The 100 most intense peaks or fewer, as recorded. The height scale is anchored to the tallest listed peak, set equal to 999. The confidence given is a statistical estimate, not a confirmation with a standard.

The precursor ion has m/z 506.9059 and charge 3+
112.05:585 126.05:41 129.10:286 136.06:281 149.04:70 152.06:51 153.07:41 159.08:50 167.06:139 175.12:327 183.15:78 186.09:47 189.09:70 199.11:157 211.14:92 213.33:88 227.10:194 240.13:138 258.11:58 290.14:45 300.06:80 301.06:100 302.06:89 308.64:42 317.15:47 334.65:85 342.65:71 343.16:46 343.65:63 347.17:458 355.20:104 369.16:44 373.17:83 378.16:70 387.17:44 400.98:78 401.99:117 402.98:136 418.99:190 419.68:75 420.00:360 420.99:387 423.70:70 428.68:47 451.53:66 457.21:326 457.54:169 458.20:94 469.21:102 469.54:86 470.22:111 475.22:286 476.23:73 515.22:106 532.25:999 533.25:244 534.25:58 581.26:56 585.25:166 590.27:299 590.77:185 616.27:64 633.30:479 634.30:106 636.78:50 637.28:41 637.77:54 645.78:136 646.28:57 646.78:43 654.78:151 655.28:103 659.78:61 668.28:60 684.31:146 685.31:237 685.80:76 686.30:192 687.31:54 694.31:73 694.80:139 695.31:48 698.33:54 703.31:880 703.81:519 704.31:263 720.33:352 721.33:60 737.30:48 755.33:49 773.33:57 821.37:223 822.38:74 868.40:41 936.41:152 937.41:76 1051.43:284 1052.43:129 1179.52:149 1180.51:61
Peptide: IPEKN[Deamidated]DTSTGQGDR (confidence 99%)
Theoretical neutral mass: 1517.6958 Da; Precursor error: +0.1 ppm; Intensity explained: 63%; Bond coverage: 13 of 13; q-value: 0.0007
Identified fragments: internal-TG at 159.08 | y1 at 175.12 | a2 at 183.15 | internal-GQ at 186.09 | internal-TS at 189.09 | internal-PE-CO at 199.11 | b2 at 211.14 | internal-PE at 227.10 | y5-NH3 2+ at 258.11 | y2 at 290.14 | y6-NH3 2+ at 308.64 | y6 2+ at 317.15 | y3 at 347.17 | internal-PEK at 355.20 | internal-EKN[Deamidated] at 373.17 | y4-NH3 at 458.20 | y13 3+ at 469.21 | y13 3+ isotope at 469.54 | internal-PEKN[Deamidated] at 470.22 | y4 at 475.22 | y4 isotope at 476.23 | y5-NH3 at 515.22 | y5 at 532.25 | y5 isotope at 533.25 | y5 2nd isotope at 534.25 | y11-H2O 2+ at 581.26 | internal-PEKN[Deamidated]D at 585.25 | y11 2+ at 590.27 | y11 2+ isotope at 590.77 | y6-NH3 at 616.27 | y6 at 633.30 | y6 isotope at 634.30 | y12-H2O 2+ at 645.78 | y12 2+ at 654.78 | y12 2+ isotope at 655.28 | internal-PEKN[Deamidated]DT at 686.30 | internal-PEKN[Deamidated]DT isotope at 687.31 | y13-H2O 2+ at 694.31 | y13-NH3 2+ at 694.80 | y13-NH3 2+ isotope at 695.31 | b6 at 698.33 | y13 2+ at 703.31 | y13 2+ isotope at 703.81 | y13 2+ 2nd isotope at 704.31 | y7 at 720.33 | y7 isotope at 721.33 | y8 at 821.37 | y8 isotope at 822.38 | b8-H2O at 868.40 | y9 at 936.41 | y9 isotope at 937.41 | y10 at 1051.43 | y10 isotope at 1052.43 | y11 at 1179.52

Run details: The analysed material came from Cricetulus griseus. Experimental condition: strain: CHO cells; material: cells; extract: cell surface capture N-glycopeptides (biotin hydrazide, streptavidin, PNGaseF release). For digestion, trypsin was used. Acquisition was done on Q Exactive HF-X.